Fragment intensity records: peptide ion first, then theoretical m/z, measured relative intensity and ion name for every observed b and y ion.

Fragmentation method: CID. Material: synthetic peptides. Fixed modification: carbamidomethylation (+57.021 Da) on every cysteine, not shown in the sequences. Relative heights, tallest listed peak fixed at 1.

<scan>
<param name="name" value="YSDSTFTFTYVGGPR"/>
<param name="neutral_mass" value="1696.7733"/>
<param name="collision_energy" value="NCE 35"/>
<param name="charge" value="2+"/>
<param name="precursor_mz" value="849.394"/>
<mz>251.103 272.172 329.193 366.130 375.201 386.215 453.162 485.283 499.259 554.209 572.793 623.317 648.346 701.278 749.394 767.862 802.325 896.462 949.394 997.510 1050.442 1144.579 1213.505 1245.626 1312.573 1332.658 1369.595 1426.616 1447.685 1523.669 1534.717</mz>
<intensity>0.007 0.034 0.097 0.056 0.001 0.402 0.048 0.303 0.017 0.082 0.005 0.002 0.451 0.145 0.804 0.090 0.094 0.726 0.125 1.000 0.072 0.700 0.062 0.200 0.124 0.082 0.066 0.024 0.054 0.007 0.008</intensity>
<annotation>"b2+" "y2+" "y3+" "b3+" "y7++" "y4+" "b4+" "y5+" "y9++" "b5+" "y10++" "y11++" "y6+" "b6+" "y7+" "y14++" "b7+" "y8+" "b8+" "y9+" "b9+" "y10+" "b10+" "y11+" "b11+" "y12+" "b12+" "b13+" "y13+" "b14+" "y14+"</annotation>
</scan>

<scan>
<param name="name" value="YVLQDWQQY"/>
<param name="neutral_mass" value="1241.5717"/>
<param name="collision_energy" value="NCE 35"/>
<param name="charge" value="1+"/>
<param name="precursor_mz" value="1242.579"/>
<mz>376.223 438.198 504.282 619.309 624.278 739.305 805.388 867.363 933.446 980.447 1061.505 1079.516</mz>
<intensity>0.018 0.042 0.055 0.139 0.089 0.078 0.429 0.174 0.675 0.403 1.000 0.024</intensity>
<annotation>"b3+" "y3+" "b4+" "b5+" "y4+" "y5+" "b6+" "y6+" "b7+" "y7+" "b8+" "y8+"</annotation>
</scan>

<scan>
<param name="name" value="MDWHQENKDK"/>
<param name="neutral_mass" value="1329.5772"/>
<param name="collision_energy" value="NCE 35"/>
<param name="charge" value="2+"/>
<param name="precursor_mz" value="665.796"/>
<mz>247.075 262.140 390.235 414.161 433.154 449.723 504.278 535.230 542.762 570.213 592.743 600.276 633.320 698.271 761.379 827.314 898.438 941.357 1069.452 1084.517 1184.479 1199.544</mz>
<intensity>0.022 0.053 0.029 0.003 0.036 0.081 0.137 0.094 1.000 0.117 0.107 0.100 0.313 0.072 0.182 0.113 0.157 0.071 0.076 0.018 0.088 0.010</intensity>
<annotation>"b2+" "y2+" "y3+" "b6++" "b3+" "y7++" "y4+" "b8++" "y8++" "b4+" "b9++" "y9++" "y5+" "b5+" "y6+" "b6+" "y7+" "b7+" "b8+" "y8+" "b9+" "y9+"</annotation>
</scan>

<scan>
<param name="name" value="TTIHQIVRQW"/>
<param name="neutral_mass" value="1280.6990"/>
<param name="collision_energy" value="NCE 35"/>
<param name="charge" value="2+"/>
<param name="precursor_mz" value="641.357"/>
<mz>203.103 205.097 291.156 316.187 333.156 351.208 397.232 415.238 453.246 475.283 483.767 489.257 539.312 540.309 581.304 588.325 590.833 694.388 701.409 793.457 829.468 949.558 966.527 1077.616 1079.611</mz>
<intensity>0.095 0.117 0.009 0.123 0.118 0.024 0.006 0.014 0.144 0.218 0.813 0.468 1.000 0.399 0.236 0.501 0.122 0.218 0.394 0.218 0.623 0.258 0.240 0.119 0.064</intensity>
<annotation>"b2+" "y1+" "b5++" "b3+" "y2+" "y5++" "b7++" "y6++" "b4+" "b8++" "y7++" "y3+" "b9++" "y8++" "b5+" "y4+" "y9++" "b6+" "y5+" "b7+" "y6+" "b8+" "y7+" "b9+" "y8+"</annotation>
</scan>

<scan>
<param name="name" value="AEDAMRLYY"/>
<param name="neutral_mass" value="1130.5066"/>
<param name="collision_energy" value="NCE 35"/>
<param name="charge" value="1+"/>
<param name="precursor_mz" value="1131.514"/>
<mz>316.114 345.145 387.151 458.229 518.192 614.330 674.293 745.370 787.377 816.407 931.434 950.440 1060.477</mz>
<intensity>0.001 0.001 0.008 0.001 0.011 0.016 0.123 0.027 0.043 1.000 0.307 0.194 0.004</intensity>
<annotation>"b3+" "y2+" "b4+" "y3+" "b5+" "y4+" "b6+" "y5+" "b7+" "y6+" "y7+" "b8+" "y8+"</annotation>
</scan>

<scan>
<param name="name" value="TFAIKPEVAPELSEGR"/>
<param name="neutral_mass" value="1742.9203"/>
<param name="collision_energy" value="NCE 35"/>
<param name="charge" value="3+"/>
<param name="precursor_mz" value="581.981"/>
<mz>175.119 181.095 224.611 232.140 249.123 281.153 281.173 320.160 329.700 361.183 394.201 394.221 429.719 433.245 443.755 448.215 479.254 479.274 527.800 543.775 561.299 561.340 592.301 592.322 648.864 656.349 658.392 690.342 692.380 712.891 748.409 756.901 785.412 787.394 787.435 821.944 858.432 886.503 957.500 957.540 1183.595 1183.636</mz>
<intensity>0.001 0.001 0.001 0.015 0.077 0.003 0.003 0.038 0.001 0.026 1.000 1.000 0.118 0.062 0.010 0.127 0.111 0.111 0.023 0.001 0.097 0.097 0.050 0.050 0.075 0.050 0.002 0.039 0.030 0.096 0.847 0.014 0.013 0.371 0.371 0.011 0.017 0.068 0.431 0.431 0.014 0.014</intensity>
<annotation>"y1+" "y3++" "y4++" "y2+" "b2+" "y5++" "b5++" "b3+" "b6++" "y3+" "y7++" "b7++" "y8++" "b4+" "b8++" "y4+" "y9++" "b9++" "b10++" "y10++" "y5+" "b5+" "y11++" "b11++" "b12++" "y12++" "b6+" "y6+" "b13++" "y13++" "y14++" "b14++" "b15++" "y7+" "b7+" "y15++" "y8+" "b8+" "y9+" "b9+" "y11+" "b11+"</annotation>
</scan>

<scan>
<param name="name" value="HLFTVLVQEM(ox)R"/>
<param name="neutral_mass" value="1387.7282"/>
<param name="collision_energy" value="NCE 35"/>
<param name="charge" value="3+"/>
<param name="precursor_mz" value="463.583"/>
<mz>175.119 199.613 226.102 250.137 251.150 290.131 299.671 322.154 339.666 356.213 396.208 398.219 405.747 451.197 469.777 499.266 534.298 569.800 579.255 598.335 607.816 678.324 711.419 791.408 810.487 938.546</mz>
<intensity>0.017 0.004 0.009 0.001 0.006 0.157 0.015 0.115 0.350 0.411 0.246 0.001 1.000 0.330 0.017 0.028 0.098 0.005 0.780 0.370 0.031 0.263 0.643 0.040 0.106 0.008</intensity>
<annotation>"y1+" "b3++" "y3++" "b4++" "b2+" "y4++" "b5++" "y2+" "y5++" "b6++" "y6++" "b3+" "b7++" "y3+" "b8++" "b4+" "b9++" "y9++" "y4+" "b5+" "b10++" "y5+" "b6+" "y6+" "b7+" "b8+"</annotation>
</scan>

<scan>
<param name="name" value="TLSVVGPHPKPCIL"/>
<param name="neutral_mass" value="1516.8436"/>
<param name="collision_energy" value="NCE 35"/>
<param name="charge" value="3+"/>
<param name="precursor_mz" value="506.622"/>
<mz>215.139 245.186 302.171 364.212 396.224 401.239 432.742 444.751 481.268 502.269 509.779 557.324 557.329 559.313 608.847 630.364 637.340 652.363 654.382 693.882 708.905 727.417 791.441 864.476 888.494 1018.550 1117.619</mz>
<intensity>0.071 0.001 0.005 0.003 0.001 0.003 0.005 0.001 0.008 0.001 0.005 0.001 0.001 0.085 0.037 0.001 0.002 1.000 0.013 0.013 0.013 0.008 0.001 0.001 0.001 0.001 0.001</intensity>
<annotation>"b2+" "y2+" "b3+" "y6++" "b8++" "b4+" "y7++" "b9++" "y8++" "y4+" "y9++" "b11++" "b6+" "y10++" "y11++" "y5+" "b12++" "y12++" "b7+" "b13++" "y13++" "y6+" "b8+" "y7+" "b9+" "y9+" "y10+"</annotation>
</scan>

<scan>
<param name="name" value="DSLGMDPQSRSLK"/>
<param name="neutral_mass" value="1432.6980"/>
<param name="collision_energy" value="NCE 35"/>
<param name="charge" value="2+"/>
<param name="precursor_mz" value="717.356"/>
<mz>203.066 260.197 316.150 347.229 359.714 373.172 408.240 465.754 503.330 504.212 531.274 544.245 559.785 587.761 590.362 616.327 619.239 644.304 659.843 815.473 844.351 930.500 931.383 1061.541 1087.484 1118.562 1174.516 1231.646 1287.600 1318.678</mz>
<intensity>0.001 0.007 0.026 0.012 0.002 0.060 0.050 0.016 0.023 0.068 0.026 0.007 0.128 0.018 0.035 0.119 0.175 0.014 0.618 1.000 0.015 0.110 0.046 0.025 0.029 0.072 0.031 0.003 0.111 0.001</intensity>
<annotation>"b2+" "y2+" "b3+" "y3+" "y6++" "b4+" "y7++" "y8++" "y4+" "b5+" "y9++" "b10++" "y10++" "b11++" "y5+" "y11++" "b6+" "b12++" "y12++" "y7+" "b8+" "y8+" "b9+" "y9+" "b10+" "y10+" "b11+" "y11+" "b12+" "y12+"</annotation>
</scan>

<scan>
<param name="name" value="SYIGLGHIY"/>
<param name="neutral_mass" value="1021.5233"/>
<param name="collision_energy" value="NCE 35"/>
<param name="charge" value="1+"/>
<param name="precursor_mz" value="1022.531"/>
<mz>295.165 364.187 421.208 432.224 489.246 534.292 591.314 602.330 659.351 728.373 772.435 841.457 935.499</mz>
<intensity>0.002 0.001 0.012 0.056 0.059 0.008 0.051 0.028 0.132 0.449 0.095 1.000 0.005</intensity>
<annotation>"y2+" "b3+" "b4+" "y3+" "y4+" "b5+" "b6+" "y5+" "y6+" "b7+" "y7+" "b8+" "y8+"</annotation>
</scan>